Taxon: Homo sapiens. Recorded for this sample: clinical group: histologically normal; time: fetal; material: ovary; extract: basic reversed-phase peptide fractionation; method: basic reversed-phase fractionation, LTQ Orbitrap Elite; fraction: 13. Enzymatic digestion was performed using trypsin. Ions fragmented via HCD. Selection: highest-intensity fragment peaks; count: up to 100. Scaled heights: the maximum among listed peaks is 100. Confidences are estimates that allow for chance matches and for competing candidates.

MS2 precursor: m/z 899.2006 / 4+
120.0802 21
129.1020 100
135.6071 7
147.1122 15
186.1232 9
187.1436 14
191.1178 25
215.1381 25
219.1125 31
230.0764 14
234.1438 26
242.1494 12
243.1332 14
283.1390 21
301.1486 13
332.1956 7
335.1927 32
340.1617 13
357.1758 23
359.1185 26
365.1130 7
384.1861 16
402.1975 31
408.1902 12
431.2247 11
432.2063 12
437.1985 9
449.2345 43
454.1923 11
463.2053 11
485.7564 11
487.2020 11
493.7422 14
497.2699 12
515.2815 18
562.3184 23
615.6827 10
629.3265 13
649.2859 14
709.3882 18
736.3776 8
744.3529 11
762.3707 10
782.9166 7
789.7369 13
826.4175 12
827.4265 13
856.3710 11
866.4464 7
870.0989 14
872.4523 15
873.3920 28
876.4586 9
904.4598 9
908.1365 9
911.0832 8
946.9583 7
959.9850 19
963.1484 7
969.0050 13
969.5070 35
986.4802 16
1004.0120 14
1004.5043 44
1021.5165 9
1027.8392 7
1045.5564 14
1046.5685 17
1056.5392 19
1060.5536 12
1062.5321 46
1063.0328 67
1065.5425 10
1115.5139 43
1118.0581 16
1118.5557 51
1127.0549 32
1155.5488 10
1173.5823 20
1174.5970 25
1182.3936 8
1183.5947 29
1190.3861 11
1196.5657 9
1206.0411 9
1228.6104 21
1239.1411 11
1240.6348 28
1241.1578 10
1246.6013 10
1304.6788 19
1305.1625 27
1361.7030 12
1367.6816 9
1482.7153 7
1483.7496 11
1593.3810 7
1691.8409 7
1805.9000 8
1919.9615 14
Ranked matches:
1) DGKTLNDELEIIEGMKFDRGYISPYFINTSK	near certain
Modified residues: none; Elemental formula: C161H249N39O52S; Precursor error: -0.7 ppm; Protein: 60 kDa heat shock protein, mitochondrial (HSPD1, P10809); Measured neutral mass: 3592.773 Da; Residues whose order the peaks leave open: D1-K3, G14-K16, F17-I22
Annotated peaks: 120.08 [Imm-F], 129.10 [y1-H2O], 147.11 [y1], 186.12 [int GK], 187.14 [int TL-CO], 215.14 [int TL], 230.08 [int ND], 234.14 [y2], 243.13 [int EL], 283.14 [b3-H2O], 301.15 [b3], 335.19 [y3], 359.12 [int NDE], 384.19 [b4-H2O], 402.20 [b4], 408.19 [int PYF], 431.22 [y4-H2O], 432.21 [y4-NH3], 437.20 [b8++], 449.23 [y4], 487.20 [int DELE], 493.74 [b9++], 497.27 [b5-H2O], 515.28 [b5], 562.32 [y5], 629.33 [b6], 709.39 [y6], 744.35 [b7], 856.37 [b8-NH3], 870.10 [y22+++], 872.45 [y7], 873.39 [b8], 904.46 [y15++], 959.99 [y16-NH3++], 969.51 [y8], 986.48 [b9], 1056.54 [y9], 1062.53 [y18++], 1063.03 [y18++ M+1], 1115.51 [b10], 1118.06 [y19-H2O++], 1118.56 [y19-NH3++], 1127.05 [y19++], 1174.60 [y20-H2O++], 1183.59 [y20++], 1228.61 [b11]